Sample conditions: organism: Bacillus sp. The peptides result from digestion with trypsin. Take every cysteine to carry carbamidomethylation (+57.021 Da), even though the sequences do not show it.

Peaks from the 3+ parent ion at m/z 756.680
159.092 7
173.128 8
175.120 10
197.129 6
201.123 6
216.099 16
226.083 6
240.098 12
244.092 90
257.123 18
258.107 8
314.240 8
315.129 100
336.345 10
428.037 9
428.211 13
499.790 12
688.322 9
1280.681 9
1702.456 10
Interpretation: DQALVTDM(+15.99)WENLFQQASQQ, probability 60% or another sequence or form, probability 40%
Precursor neutral mass: 2267.018 Da
Fragment matches: immonium W at 159.092 | int VT-CO at 173.128 | int VT at 201.123 | a2 at 216.099 | b2-H2O at 226.083 | b2 at 244.092 | y2-H2O at 257.123 | y2-NH3 at 258.107 | b3 at 315.129 | b4 at 428.211